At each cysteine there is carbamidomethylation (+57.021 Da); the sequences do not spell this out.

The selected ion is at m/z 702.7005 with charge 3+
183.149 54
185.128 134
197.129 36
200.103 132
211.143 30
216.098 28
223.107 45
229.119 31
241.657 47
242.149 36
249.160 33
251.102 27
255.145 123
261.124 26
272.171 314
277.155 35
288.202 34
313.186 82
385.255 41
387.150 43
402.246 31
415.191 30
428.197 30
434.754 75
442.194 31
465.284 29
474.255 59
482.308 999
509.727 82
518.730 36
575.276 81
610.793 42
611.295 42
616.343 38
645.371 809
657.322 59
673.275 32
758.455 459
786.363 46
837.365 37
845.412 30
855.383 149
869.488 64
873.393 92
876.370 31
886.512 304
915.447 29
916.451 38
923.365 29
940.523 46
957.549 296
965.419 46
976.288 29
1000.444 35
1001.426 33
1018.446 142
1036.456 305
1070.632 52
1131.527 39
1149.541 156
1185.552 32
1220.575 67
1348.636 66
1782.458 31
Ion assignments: y4 (482.308) | y5 (645.371) | y6 (758.455) | y2 (272.171) | b10 (1036.456) | y7 (886.512) | y8 (957.549) | b11 (1149.541) | b9-H2O (855.383) | b10-H2O (1018.446) | b2 (185.128) | internal AQ (200.103) | y2-NH3 (255.145) | b9 (873.393) | b4 (313.186) | b12 (1220.575) | b13 (1348.636) | y7-NH3 (869.488) | b7 (657.322) | internal PI-CO (183.149) | y9 (1070.632) | y4++ (241.657) | y8-NH3 (940.523) | b8 (786.363) | internal SY-CO (223.107) | internal QEE (387.150) | y3 (385.255) | b11-H2O (1131.527) | internal QL (242.149) | internal YL (277.155) | internal YL-CO (249.160) | internal PI (211.143) | y4-NH3 (465.284) | internal SQ (216.098) | internal SY (251.102) | internal YP (261.124)
Top hit: LAAGSQEESYLAQLYPIPR
Certainty: confident, 99%
Formula: C95H148N24O30
Error: +0.2 ppm
Bond coverage: 13 of 18
From protein: UBX domain-containing protein 2 (CTHT_0013080, G0S1C2)
Species: Chaetomium thermophilum

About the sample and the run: Sampled organism(s): Thermochaetoides thermophila. Proteolytic enzyme: trypsin. Fragmentation by HCD; spectra measured on Orbitrap Fusion Lumos.